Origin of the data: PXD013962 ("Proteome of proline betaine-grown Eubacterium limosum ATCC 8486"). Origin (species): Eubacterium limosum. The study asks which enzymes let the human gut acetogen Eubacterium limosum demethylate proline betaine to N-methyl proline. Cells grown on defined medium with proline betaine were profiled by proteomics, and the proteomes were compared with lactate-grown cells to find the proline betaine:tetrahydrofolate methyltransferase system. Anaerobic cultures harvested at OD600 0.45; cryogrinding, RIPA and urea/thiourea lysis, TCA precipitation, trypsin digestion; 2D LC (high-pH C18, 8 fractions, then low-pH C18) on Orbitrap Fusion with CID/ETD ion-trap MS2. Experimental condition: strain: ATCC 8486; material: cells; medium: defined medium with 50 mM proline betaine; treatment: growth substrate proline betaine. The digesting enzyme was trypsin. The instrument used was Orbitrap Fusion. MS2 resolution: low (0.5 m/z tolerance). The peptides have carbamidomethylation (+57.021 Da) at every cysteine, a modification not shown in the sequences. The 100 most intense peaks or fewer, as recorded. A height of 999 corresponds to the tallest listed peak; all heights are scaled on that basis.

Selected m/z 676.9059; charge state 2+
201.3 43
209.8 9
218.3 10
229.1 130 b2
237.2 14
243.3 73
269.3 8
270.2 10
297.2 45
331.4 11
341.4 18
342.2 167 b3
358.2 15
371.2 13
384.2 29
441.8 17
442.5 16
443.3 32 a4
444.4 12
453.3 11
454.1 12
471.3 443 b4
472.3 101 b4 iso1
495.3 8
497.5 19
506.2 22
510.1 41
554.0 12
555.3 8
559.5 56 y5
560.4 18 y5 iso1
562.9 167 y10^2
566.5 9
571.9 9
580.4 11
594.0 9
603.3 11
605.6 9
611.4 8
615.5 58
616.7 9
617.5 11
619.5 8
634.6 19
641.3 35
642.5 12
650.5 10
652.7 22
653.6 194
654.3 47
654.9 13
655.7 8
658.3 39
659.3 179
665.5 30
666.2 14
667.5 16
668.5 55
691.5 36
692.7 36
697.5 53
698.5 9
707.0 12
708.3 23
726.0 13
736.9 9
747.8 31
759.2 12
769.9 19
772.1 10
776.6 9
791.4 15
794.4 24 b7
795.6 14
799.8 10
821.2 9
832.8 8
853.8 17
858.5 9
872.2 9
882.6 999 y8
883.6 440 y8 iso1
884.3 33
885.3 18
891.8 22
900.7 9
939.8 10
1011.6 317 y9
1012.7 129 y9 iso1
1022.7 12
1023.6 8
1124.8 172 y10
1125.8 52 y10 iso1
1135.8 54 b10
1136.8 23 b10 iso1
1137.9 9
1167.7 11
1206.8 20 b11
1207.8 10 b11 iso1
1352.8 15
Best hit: DLLEPILDLLAK
ID confidence: 0.99
Modifications: none
Measured neutral mass: 1351.797 Da